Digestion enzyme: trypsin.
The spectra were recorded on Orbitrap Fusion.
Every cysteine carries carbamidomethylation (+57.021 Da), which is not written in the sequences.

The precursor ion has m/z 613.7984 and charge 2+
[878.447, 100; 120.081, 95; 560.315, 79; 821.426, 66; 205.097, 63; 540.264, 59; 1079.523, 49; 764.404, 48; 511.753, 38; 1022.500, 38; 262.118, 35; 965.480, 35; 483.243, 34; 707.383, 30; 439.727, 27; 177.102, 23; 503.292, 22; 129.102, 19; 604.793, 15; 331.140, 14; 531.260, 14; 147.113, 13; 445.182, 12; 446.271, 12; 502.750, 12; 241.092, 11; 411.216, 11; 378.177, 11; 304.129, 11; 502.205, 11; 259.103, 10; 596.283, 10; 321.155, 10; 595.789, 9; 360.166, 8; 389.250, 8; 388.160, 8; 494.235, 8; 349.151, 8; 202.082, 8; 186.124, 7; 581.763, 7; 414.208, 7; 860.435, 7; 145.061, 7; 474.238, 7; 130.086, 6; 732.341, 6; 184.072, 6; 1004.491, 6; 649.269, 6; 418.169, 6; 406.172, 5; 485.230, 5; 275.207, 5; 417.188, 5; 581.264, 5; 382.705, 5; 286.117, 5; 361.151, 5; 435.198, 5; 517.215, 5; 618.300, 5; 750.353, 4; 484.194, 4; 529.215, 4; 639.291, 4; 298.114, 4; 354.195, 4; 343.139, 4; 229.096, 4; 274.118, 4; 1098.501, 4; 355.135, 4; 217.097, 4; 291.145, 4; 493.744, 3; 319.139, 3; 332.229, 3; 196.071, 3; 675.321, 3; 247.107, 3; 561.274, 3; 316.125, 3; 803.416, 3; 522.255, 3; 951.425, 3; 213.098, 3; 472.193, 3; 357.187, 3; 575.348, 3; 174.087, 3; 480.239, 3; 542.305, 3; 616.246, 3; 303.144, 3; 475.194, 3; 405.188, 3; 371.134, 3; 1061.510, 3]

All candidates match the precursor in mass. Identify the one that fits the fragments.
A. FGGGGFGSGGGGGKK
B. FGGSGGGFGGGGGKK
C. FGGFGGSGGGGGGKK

Which one? B, FGGSGGGFGGGGGKK.

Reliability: 99%
Fragment annotation: {"y1": 147.113, "y2": 275.207, "y3": 332.229, "y4": 389.250, "y5": 446.271, "y6": 503.292, "y7": 560.315, "y8": 707.383, "y8(2+)": 354.195, "y9": 764.404, "y9(2+)": 382.705, "y10": 821.426, "y10(2+)": 411.216, "y11": 878.447, "y11(2+)": 439.727, "y12": 965.480, "y12(2+)": 483.243, "y13": 1022.500, "y13(2+)": 511.753, "y14": 1079.523, "y14(2+)": 540.264, "b2": 205.097, "b3": 262.118, "b4": 349.151, "b5": 406.172, "y1-18": 129.102, "y1-17": 130.086, "y12-18(2+)": 474.238, "y13-18": 1004.491, "y13-18(2+)": 502.750, "y14-18": 1061.510, "y14-18(2+)": 531.260, "b4-18": 331.140, "b5-18": 388.160, "b6-18": 445.182, "b7-18": 502.205, "b8-18": 649.269, "a2": 177.102, "a4": 321.155, "a5": 378.177, "prec-18(2+)": 604.793, "int GS": 145.061, "int GGS-18": 184.072, "int GK": 186.124, "int GGS": 202.082, "int GGSG": 259.103, "int GGGF": 319.139, "Imm-F": 120.081}